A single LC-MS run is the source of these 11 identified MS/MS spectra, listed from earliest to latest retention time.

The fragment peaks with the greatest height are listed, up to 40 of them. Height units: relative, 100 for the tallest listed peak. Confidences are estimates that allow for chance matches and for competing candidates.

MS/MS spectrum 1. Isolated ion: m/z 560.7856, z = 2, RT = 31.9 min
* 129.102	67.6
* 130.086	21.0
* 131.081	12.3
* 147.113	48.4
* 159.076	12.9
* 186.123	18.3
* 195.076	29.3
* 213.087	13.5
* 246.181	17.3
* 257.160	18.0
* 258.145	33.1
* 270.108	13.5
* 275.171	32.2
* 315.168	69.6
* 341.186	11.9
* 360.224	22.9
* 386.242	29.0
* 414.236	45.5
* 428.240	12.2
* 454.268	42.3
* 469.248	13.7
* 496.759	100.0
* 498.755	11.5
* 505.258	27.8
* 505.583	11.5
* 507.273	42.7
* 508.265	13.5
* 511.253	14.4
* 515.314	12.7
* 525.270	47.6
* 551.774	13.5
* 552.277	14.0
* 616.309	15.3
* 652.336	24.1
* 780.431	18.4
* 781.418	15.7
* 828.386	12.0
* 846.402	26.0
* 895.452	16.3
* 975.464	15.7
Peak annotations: y1-18 (129.102); y1-17 (130.086); y1 (147.113); int. PD (213.087); y2-18 (257.160); y2-17 (258.145); int. GPD (270.108); y2 (275.171); int. PDK (341.186); b5 (469.248); y8^2 (496.759); y4 (505.258); y9^2 (525.270); p-18^2 (551.774); p-17^2 (552.277); b6 (616.309); y5 (652.336); y6 (780.431); b8-18 (828.386); b8 (846.402); y7 (895.452); y8-17 (975.464)
Peptide: AGPDKFTEQK [near certain, 99%]
Formula: C49H77N13O17
Error: +0.5 ppm
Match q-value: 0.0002
Source protein: Rubredoxin (CLOSTASPAR_05409, C0D811)

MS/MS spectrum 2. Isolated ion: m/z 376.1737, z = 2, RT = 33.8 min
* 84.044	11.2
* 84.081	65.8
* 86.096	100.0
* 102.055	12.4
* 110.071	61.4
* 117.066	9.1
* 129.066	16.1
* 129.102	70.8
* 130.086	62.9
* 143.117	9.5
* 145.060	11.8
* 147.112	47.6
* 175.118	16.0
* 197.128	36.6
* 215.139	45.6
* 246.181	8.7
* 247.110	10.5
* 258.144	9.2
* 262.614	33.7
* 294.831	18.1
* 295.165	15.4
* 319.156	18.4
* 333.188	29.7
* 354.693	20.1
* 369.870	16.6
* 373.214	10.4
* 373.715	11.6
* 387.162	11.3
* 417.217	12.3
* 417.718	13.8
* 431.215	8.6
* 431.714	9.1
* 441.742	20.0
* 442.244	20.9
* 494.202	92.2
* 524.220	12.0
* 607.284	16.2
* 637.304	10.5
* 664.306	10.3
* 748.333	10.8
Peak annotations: Imm-L/I (86.096); a2 (117.066); b2 (145.060); y1 (175.118); b3 (258.144); y3 (333.188); y4 (494.202); y5 (607.284); y6 (664.306)
Peptide: SGLC[+58.0055]ASR [very likely, 90%]

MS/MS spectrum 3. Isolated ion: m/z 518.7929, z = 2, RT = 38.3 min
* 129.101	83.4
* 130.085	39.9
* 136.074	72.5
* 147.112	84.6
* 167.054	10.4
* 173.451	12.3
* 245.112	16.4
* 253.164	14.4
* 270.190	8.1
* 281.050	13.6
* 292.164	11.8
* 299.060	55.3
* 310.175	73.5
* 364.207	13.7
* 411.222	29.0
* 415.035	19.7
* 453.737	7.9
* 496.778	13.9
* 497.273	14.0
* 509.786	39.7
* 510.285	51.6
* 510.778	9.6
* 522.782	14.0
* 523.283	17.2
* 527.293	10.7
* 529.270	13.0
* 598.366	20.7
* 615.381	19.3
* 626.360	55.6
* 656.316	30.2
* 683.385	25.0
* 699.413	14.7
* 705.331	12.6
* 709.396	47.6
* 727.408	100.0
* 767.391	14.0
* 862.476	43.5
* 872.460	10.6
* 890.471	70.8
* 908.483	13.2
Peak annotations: y1-18 (129.101); y1-17 (130.085); Imm-Y (136.074); y1 (147.112); b2-17 (253.164); b2 (270.190); y2-18 (292.164); y2 (310.175); b7^2 (364.207); y3 (411.222); y8-17^2 (453.737); p-18^2 (509.786); y4 (510.285); b5 (527.293); a6 (598.366); b6 (626.360); a7 (699.413); b7-18 (709.396); b7 (727.408); y7 (767.391); a8 (862.476); b8-18 (872.460); b8 (890.471)
Peptide: LREAGVTYK [near certain, 99%]
Formula: C46H77N13O14
Error: -0.0 ppm
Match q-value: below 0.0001

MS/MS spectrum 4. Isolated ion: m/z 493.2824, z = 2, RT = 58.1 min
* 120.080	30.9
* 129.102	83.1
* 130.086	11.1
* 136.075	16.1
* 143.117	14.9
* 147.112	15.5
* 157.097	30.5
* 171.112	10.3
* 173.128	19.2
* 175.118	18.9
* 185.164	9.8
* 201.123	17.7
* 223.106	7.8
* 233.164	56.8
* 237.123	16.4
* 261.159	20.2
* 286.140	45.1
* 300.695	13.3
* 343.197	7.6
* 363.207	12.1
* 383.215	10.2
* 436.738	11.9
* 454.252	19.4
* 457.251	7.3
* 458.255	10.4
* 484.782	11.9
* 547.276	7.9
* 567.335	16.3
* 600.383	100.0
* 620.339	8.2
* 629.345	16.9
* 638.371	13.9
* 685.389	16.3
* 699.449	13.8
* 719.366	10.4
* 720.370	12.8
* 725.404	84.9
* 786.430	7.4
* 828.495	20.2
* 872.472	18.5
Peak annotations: Imm-F (120.080); y1 (175.118); a2 (233.164); b2 (261.159); int. SALA (343.197); y7^2 (363.207); y3 (383.215); y8^2 (436.738); y4 (454.252); y5 (567.335); y6 (638.371); y7 (725.404); y8 (872.472)
Peptide: IFSALAHAR [near certain, 99%]
Formula: C45H72N14O11
Error: -0.3 ppm
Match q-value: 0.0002
Another precursor seems to contribute: GVEVPSLKR/2 at m/z 492.80, with b2 (157.097); b3 (286.140); y5 (600.383); y6 (699.449); y7 (828.495)

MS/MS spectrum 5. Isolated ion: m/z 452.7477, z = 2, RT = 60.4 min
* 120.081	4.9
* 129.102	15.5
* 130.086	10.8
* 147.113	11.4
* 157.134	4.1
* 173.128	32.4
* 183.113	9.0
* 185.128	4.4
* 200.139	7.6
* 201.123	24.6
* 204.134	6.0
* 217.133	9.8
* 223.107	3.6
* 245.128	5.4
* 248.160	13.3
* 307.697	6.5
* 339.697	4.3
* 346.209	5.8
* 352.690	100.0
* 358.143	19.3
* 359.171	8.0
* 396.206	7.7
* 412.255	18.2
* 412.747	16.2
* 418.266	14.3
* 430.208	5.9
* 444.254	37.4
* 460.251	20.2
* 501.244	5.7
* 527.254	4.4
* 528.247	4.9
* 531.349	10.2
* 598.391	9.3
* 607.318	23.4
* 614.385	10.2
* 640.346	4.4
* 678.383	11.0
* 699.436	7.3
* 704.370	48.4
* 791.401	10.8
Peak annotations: Imm-F (120.081); y1-18 (129.102); y1-17 (130.086); y1 (147.113); a2 (173.128); b2-18 (183.113); b2 (201.123); y2 (204.134); int. PF-28 (217.133); int. PF (245.128); y4 (346.209); y7^2 (352.690); int. PFN (359.171); y8^2 (396.206); int. PFNA (430.208); y5 (460.251); int. PFNAA (501.244); y6 (607.318); y7 (704.370); y8 (791.401)
Peptide: ISPFNAAGK [near certain, 99%]
Formula: C41H65N11O12
Error: -0.6 ppm
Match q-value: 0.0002

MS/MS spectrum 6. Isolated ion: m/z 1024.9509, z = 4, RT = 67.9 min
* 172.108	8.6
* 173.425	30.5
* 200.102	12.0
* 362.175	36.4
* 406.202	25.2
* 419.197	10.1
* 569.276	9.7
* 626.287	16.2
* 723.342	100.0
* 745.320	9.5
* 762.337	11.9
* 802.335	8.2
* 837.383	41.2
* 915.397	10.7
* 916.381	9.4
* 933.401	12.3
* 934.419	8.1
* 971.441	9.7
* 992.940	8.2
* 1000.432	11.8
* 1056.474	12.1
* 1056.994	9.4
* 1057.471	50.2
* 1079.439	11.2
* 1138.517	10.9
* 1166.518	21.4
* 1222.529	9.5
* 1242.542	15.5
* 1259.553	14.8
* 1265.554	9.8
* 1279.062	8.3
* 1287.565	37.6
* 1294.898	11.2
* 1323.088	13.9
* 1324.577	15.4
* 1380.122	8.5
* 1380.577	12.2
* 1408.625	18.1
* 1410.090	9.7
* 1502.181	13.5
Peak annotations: a2 (172.108); b2 (200.102); y7^2 (362.175); y4 (406.202); y8^2 (419.197); y5 (569.276); y6 (626.287); y7 (723.342); b7-17 (745.320); b7 (762.337); b8-17 (802.335); y8 (837.383); b9-18 (915.397); b9-17 (916.381); b9 (933.401); y39^4 (992.940); y9 (1000.432); y20^2 (1056.474); y10 (1057.471); b10-17 (1079.439); y22^2 (1166.518); y12 (1242.542); y25-17^2 (1279.062); y25^2 (1287.565); y26^2 (1323.088); y27^2 (1380.122); y28^2 (1408.625)
Peptide: QAPSYNTGNYGQGNAGGQGYQRPSGESQGQGYNPGYGSSR [very likely, 90%]
Formula: C170H246N56O64
Error: +0.7 ppm
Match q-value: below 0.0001
Source protein: Cell division protein FtsZ (ftsZ, C0D336)

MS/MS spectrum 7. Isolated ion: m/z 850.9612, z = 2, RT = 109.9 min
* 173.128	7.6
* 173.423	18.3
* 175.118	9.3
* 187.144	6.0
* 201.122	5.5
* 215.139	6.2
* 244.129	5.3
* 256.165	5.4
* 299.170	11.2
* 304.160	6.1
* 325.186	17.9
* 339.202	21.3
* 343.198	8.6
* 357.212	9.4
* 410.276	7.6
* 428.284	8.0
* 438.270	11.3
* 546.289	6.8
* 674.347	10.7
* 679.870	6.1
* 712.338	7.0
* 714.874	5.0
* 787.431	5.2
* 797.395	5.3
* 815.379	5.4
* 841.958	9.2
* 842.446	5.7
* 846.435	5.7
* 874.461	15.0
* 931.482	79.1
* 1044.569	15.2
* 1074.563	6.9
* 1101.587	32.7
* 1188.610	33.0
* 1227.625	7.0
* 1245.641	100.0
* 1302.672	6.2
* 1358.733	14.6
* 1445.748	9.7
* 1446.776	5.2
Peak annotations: int. SI-28 (173.128); y1 (175.118); int. SI (201.122); int. GVS (244.129); b3 (256.165); y2 (304.160); b4-18 (325.186); b4 (343.198); int. GVSI (357.212); b5-18 (438.270); y4 (546.289); y5 (674.347); y13^2 (679.870); y14-17^2 (714.874); y6 (787.431); p-18^2 (841.958); p-17^2 (842.446); y7 (874.461); y8 (931.482); y9 (1044.569); y10 (1101.587); y11 (1188.610); y12-18 (1227.625); y12 (1245.641); y13 (1358.733); y14 (1445.748)
Peptide: VGVSIGSGIGSLQEIER [near certain, 99%]
Formula: C72H125N21O26
Error: -1.5 ppm
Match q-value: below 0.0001
Source protein: 3-oxoacyl-[acyl-carrier-protein] synthase 2 (fabF, C0CVZ1)

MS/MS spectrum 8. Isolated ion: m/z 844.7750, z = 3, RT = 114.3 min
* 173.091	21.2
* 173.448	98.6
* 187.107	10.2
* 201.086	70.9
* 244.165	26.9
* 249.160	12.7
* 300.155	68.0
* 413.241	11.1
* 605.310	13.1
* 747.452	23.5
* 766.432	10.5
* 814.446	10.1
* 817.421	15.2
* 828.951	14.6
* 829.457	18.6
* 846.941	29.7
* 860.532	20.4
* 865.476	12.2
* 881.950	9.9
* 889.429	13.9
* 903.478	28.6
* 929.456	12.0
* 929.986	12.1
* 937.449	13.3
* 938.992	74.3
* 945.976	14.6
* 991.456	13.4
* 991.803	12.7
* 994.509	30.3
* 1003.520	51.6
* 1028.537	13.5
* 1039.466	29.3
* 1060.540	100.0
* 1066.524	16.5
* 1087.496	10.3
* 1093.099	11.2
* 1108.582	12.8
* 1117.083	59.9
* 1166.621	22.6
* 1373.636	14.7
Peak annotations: a2 (173.091); b2 (201.086); y2 (244.165); b3 (300.155); b4 (413.241); y7 (747.452); y14^2 (766.432); y15^2 (846.941); y8 (860.532); y16^2 (903.478); y17-18^2 (929.986); y17^2 (938.992); y18-18^2 (994.509); y18^2 (1003.520); y19^2 (1060.540); y20^2 (1117.083); y21^2 (1166.621)
Peptide: AEVLNEALC[+58.0055]TARVEDLPGLHVPK [very likely, 90%]
Source protein: Aminoglycoside phosphotransferase domain-containing protein (CLOSTASPAR_00705, C0CUL3)

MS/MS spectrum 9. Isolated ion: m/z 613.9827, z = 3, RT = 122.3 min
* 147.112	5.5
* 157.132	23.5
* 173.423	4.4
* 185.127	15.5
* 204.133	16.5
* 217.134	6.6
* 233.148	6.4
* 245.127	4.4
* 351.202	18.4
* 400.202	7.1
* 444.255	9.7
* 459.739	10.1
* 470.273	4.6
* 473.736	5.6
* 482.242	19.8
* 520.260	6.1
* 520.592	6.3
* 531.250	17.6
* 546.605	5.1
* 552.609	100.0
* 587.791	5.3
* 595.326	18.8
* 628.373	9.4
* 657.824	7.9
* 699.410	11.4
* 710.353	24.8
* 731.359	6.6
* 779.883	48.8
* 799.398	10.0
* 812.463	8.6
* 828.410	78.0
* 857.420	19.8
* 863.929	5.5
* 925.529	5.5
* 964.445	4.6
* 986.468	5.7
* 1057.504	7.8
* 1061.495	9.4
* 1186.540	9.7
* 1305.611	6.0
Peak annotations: y1 (147.112); a2 (157.132); b2 (185.127); y2 (204.133); int. PF-28 (217.134); int. PF (245.127); y3 (351.202); int. PPFK (470.273); y4 (482.242); y13^3 (520.260); y13^3+i (520.592); y14^3 (552.609); y5 (595.326); y11^2 (657.824); y6 (710.353); y12^2 (731.359); y13^2 (779.883); y14^2 (828.410); y7 (857.420); y15^2 (863.929); y8 (986.468); y9 (1057.504); y10 (1186.540)
Peptide: IAPPFKEAEFDIMFGK [near certain, 99%]
Formula: C88H130N18O23S
Error: -0.8 ppm
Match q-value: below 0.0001

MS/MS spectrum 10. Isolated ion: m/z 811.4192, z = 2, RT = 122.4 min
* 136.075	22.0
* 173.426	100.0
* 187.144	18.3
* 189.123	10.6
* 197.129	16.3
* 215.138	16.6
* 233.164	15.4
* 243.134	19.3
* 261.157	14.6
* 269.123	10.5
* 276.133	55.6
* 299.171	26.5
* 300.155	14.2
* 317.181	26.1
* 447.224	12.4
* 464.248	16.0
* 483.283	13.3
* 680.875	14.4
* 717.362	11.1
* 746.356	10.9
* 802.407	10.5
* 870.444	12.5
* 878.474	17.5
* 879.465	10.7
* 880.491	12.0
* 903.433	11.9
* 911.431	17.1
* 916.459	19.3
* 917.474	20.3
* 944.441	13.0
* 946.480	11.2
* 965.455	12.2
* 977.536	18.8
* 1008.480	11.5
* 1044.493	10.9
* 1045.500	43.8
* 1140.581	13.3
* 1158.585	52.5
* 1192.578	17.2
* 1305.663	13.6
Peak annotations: a2 (187.144); y2 (189.123); b2-18 (197.129); b2 (215.138); y3-18 (299.171); y3-17 (300.155); y3 (317.181); y4-17 (447.224); y4 (464.248); b12^2 (717.362); y13-17^2 (746.356); p-18^2 (802.407); b8 (916.459); b9 (1045.500); b10-18 (1140.581); b10 (1158.585); b11 (1305.663)
Peptide: LTEDSKEIEIFQGL [very likely, 90%]
Formula: C72H116N16O26
Error: -0.5 ppm
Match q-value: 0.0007

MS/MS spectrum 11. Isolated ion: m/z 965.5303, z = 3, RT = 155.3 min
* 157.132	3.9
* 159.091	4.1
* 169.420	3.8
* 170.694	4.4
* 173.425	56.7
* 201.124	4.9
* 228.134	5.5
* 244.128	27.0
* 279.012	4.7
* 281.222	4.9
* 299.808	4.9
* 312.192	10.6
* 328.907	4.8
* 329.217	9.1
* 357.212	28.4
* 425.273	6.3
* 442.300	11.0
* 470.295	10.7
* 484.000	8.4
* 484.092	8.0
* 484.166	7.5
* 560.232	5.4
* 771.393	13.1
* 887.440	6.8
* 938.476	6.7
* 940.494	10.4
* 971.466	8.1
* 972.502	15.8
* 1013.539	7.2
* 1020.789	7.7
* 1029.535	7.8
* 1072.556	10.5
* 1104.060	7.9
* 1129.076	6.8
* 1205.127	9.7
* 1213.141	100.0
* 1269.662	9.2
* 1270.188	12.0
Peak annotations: Imm-W (159.091); int. IS (201.124); b3 (244.128); a4 (329.217); b4 (357.212); a5 (442.300); b5 (470.295); y6 (771.393); y14^2 (887.440); y16^2 (972.502); y18^2 (1072.556); y21^2 (1213.141)
Peptide: SGVLLPAISLGLWQNFGLEKPLEEQR [very likely, 90%]
Formula: C133H212N34O38
Error: -0.4 ppm
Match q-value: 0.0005
Source protein: Oxidoreductase, aldo/keto reductase family protein (CLOSTASPAR_00441, C0CTZ2)

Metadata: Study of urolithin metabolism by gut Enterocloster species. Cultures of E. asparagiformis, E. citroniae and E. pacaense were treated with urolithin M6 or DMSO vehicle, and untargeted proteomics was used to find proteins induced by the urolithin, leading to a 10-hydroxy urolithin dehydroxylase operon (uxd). Conditions of this sample: material: cell lysate; treatment: vehicle (DMSO); time: 4 h. Proteins were proteolysed with trypsin. The mass spectrometer used for acquisition was Orbitrap Fusion.